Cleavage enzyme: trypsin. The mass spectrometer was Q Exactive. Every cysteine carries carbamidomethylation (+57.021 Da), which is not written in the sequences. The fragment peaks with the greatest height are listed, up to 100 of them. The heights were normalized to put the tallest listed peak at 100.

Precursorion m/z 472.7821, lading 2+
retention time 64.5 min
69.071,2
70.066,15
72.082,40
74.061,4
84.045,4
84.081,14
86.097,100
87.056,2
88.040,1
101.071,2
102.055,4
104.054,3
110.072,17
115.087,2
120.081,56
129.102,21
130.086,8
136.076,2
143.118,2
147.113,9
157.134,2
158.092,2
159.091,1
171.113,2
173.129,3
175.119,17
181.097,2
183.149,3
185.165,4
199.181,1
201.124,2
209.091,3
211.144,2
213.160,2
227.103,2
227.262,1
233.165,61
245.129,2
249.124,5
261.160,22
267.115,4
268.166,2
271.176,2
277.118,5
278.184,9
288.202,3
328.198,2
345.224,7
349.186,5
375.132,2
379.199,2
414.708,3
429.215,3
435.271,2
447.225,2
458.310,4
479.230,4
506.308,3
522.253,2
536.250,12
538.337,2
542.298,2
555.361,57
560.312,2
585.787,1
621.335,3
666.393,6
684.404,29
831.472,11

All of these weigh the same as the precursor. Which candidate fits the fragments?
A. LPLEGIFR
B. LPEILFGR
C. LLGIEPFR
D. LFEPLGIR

D fits best.

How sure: 99%
Annotated peaks:
ion	m/z
immonium P	70.066
immonium E-H2O	84.045
immonium L/I	86.097
immonium E	102.055
immonium F	120.081
int LG-CO	143.118
y1-NH3	158.092
int LG	171.113
y1	175.119
int PL-CO	183.149
int EP-H2O	209.091
int PL	211.144
int EP	227.103
a2	233.165
int FE-CO	249.124
b2	261.160
int PLG	268.166
y2-NH3	271.176
int FE	277.118
y5²⁺	278.184
y2	288.202
y3-NH3	328.198
y3	345.224
y4	458.310
y5-NH3	538.337
y5	555.361
y6-H2O	666.393
y6	684.404
y7	831.472